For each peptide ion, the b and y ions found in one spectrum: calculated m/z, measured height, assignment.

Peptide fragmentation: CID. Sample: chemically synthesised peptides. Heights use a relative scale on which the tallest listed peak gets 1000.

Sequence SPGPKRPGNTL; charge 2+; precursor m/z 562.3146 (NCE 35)
185.092 [15] b2
233.150 [12] y2
234.134 [1] b5^2
242.114 [20] b3
312.185 [1] b6^2
329.188 [6] y6^2
339.166 [2] b4
347.193 [2] y3
360.711 [2] b7^2
389.222 [6] b8^2
393.235 [16] y7^2
404.214 [3] y4
441.761 [411] y8^2
446.243 [33] b9^2
467.261 [9] b5
470.272 [1000] y9^2
496.767 [194] b10^2
501.267 [140] y5
518.799 [232] y10^2
623.362 [63] b6
657.368 [73] y6
720.415 [2] b7
777.437 [6] b8
785.463 [25] y7
882.516 [236] y8
891.480 [8] b9
939.537 [101] y9
992.527 [2] b10
1036.590 [1] y10

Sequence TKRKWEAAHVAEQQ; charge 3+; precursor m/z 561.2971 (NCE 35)
230.150 [1] b2
275.135 [10] y2
350.716 [5] b5^2
386.251 [10] b3
404.178 [3] y3
415.238 [16] b6^2
427.212 [14] y8^2
450.756 [8] b7^2
475.215 [26] y4
486.275 [14] b8^2
514.346 [9] b4
554.804 [23] b9^2
574.283 [5] y5
584.773 [1] y10^2
604.338 [89] b10^2
639.857 [124] b11^2
648.820 [2] y11^2
700.425 [1] b5
704.378 [185] b12^2
711.342 [3] y6
726.871 [3] y12^2
768.408 [1000] b13^2
782.379 [4] y7
829.468 [2] b6
853.416 [4] y8
900.505 [1] b7
971.542 [3] b8
982.459 [1] y9
1108.601 [1] b9
1168.538 [1] y10
1207.669 [1] b10
1407.749 [1] b12

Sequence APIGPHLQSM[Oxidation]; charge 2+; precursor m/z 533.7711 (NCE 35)
166.053 [143] y1
169.097 [111] b2
253.085 [610] y2
282.181 [164] b3
287.161 [3] b6^2
316.147 [6] y5^2
339.203 [130] b4
381.144 [106] y3
393.184 [19] y7^2
407.732 [43] b8^2
436.255 [17] b5
449.726 [351] y8^2
451.248 [60] b9^2
494.228 [160] y4
498.253 [762] y9^2
573.314 [185] b6
631.287 [40] y5
686.398 [290] b7
728.340 [260] y6
785.361 [902] y7
814.457 [1000] b8
898.445 [286] y8
901.489 [395] b9
995.498 [14] y9

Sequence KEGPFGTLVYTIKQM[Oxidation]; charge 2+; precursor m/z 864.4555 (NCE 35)
258.145 [21] b2
294.112 [104] y2
315.166 [25] b3
359.182 [12] b7^2
412.219 [7] b4
422.207 [416] y3
465.258 [6] b9^2
506.281 [48] y8^2
535.291 [148] y4
559.287 [70] b5
585.315 [31] y10^2
597.314 [31] b11^2
616.309 [111] b6
636.339 [330] y5
707.376 [51] y12^2
717.357 [176] b7
735.887 [175] y13^2
781.932 [1000] b14^2
799.402 [686] y6
800.408 [520] y14^2
830.441 [205] b8
898.470 [231] y7
929.509 [543] b9
1011.554 [160] y8
1092.572 [433] b10
1112.602 [75] y9
1169.623 [148] y10
1193.620 [307] b11
1306.704 [966] b12
1316.692 [21] y11
1413.745 [45] y12
1434.799 [676] b13
1470.766 [95] y13
1562.858 [44] b14
1599.809 [40] y14

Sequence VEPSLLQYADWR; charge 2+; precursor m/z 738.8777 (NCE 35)
229.118 [82] b2
326.171 [21] b3
361.198 [1000] y2
413.203 [21] b4
476.225 [350] y3
476.238 [350] y7^2
526.287 [197] b5
547.262 [277] y4
576.296 [13] y9^2
639.371 [358] b6
689.344 [117] y11^2
710.326 [641] y5
767.430 [261] b7
838.384 [687] y6
930.493 [212] b8
951.468 [666] y7
1001.530 [295] b9
1064.552 [141] y8
1116.557 [348] b10
1151.584 [60] y9
1248.637 [631] y10
1302.636 [77] b11
1377.680 [2] y11

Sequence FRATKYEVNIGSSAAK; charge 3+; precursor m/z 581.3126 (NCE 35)
188.111 [1] b3^2
218.150 [34] y2
232.129 [2] y5^2
289.187 [23] y3
302.682 [9] b5^2
304.177 [55] b2
317.182 [9] y7^2
374.203 [37] y8^2
375.214 [271] b3
376.219 [49] y4
384.214 [114] b6^2
423.738 [10] y9^2
448.735 [250] b7^2
463.251 [96] y5
476.262 [158] b4
488.259 [29] y10^2
498.269 [379] b8^2
520.273 [1000] y6
555.291 [105] b9^2
569.791 [134] y11^2
604.357 [264] b5
611.833 [189] b10^2
633.357 [469] y7
640.343 [46] b11^2
683.859 [36] b12^2
684.362 [49] y13^2
719.880 [78] y14^2
727.375 [43] b13^2
747.400 [732] y8
762.894 [116] b14^2
767.420 [84] b6
797.931 [27] y15^2
798.412 [203] b15^2
846.468 [331] y9
896.462 [95] b7
975.511 [84] y10
995.531 [84] b8
1109.574 [18] b9
1138.574 [22] y11
1222.658 [11] b10
1266.669 [1] y12
1279.679 [3] b11
1366.711 [1] b12
1453.743 [1] b13

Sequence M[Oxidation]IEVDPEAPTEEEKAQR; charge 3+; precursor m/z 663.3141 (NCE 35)
261.127 [104] b2
303.178 [2] y2
316.180 [9] y5^2
374.215 [12] y3
380.701 [5] y6^2
390.169 [138] b3
445.222 [4] y7^2
489.238 [72] b4
502.310 [10] y4
544.273 [60] y9^2
579.791 [109] y10^2
604.265 [131] b5
631.352 [50] y5
644.312 [42] y11^2
692.839 [870] y12^2
701.317 [2] b6
750.352 [434] y13^2
760.395 [9] y6
799.886 [542] y14^2
807.864 [2] b14^2
830.360 [13] b7
843.382 [6] b15^2
864.408 [1000] y15^2
889.437 [5] y7
901.397 [16] b8
907.412 [8] b16^2
920.950 [67] y16^2
990.485 [4] y8
998.450 [15] b9
1087.538 [21] y9
1099.498 [1] b10
1228.540 [1] b11
1287.618 [1] y11
1486.625 [2] b13

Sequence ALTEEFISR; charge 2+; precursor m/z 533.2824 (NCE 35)
175.119 [47] y1
185.128 [200] b2
262.151 [346] y2
286.176 [109] b3
326.177 [3] y5^2
375.235 [184] y3
390.698 [5] y6^2
415.219 [66] b4
441.222 [869] y7^2
497.764 [45] y8^2
522.303 [303] y4
544.261 [73] b5
651.346 [319] y5
691.330 [131] b6
780.389 [274] y6
804.414 [285] b7
881.436 [1000] y7
891.446 [82] b8
994.520 [2] y8

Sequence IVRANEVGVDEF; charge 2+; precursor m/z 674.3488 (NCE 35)
213.160 [1] b2
295.129 [29] y2
342.195 [10] b6^2
369.261 [88] b3
410.156 [202] y3
420.240 [34] b8^2
440.298 [61] b4
469.775 [158] b9^2
509.224 [174] y4
527.288 [241] b10^2
554.341 [92] b5
566.246 [258] y5
568.273 [12] y10^2
591.809 [601] b11^2
665.314 [191] y6
683.383 [229] b6
782.452 [751] b7
794.357 [58] y7
839.473 [176] b8
908.400 [41] y8
938.542 [1000] b9
979.437 [81] y9
1053.569 [188] b10
1135.538 [1] y10
1182.611 [79] b11

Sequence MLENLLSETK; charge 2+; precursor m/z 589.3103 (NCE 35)
245.132 [163] b2
248.160 [96] y2
289.163 [24] y5^2
374.174 [110] b3
377.203 [84] y3
402.727 [7] y7^2
464.235 [569] y4
467.248 [32] y8^2
488.217 [59] b4
523.790 [63] y9^2
577.319 [423] y5
601.301 [103] b5
690.403 [119] y6
714.385 [157] b6
801.417 [46] b7
804.446 [371] y7
930.460 [69] b8
933.489 [1000] y8
1031.508 [99] b9
1046.573 [148] y9

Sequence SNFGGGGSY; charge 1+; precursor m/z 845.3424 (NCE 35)
269.113 [25] y2
326.135 [25] y3
349.151 [9] b3
383.156 [32] y4
406.172 [31] b4
440.178 [139] y5
463.194 [135] b5
497.199 [439] y6
520.215 [115] b6
577.237 [230] b7
644.267 [1000] y7
664.269 [500] b8
758.310 [22] y8

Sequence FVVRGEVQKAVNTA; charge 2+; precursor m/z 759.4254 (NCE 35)
247.144 [23] b2
305.146 [43] y3
346.213 [14] b3
366.206 [21] y7^2
394.227 [13] b7^2
404.214 [20] y4
458.256 [68] b8^2
475.251 [49] y5
480.261 [11] y9^2
502.314 [155] b4
522.303 [144] b9^2
557.822 [737] b10^2
559.335 [196] b5
603.346 [215] y6
607.356 [583] b11^2
636.357 [165] y12^2
664.378 [322] b12^2
685.891 [36] y13^2
688.378 [528] b6
714.902 [610] b13^2
731.405 [117] y7
787.446 [530] b7
830.473 [87] y8
915.505 [1000] b8
959.516 [19] y9
1016.537 [82] y10
1043.600 [766] b9
1114.637 [417] b10
1172.638 [20] y11
1213.705 [405] b11
1271.707 [16] y12
1327.748 [11] b12
1370.775 [1] y13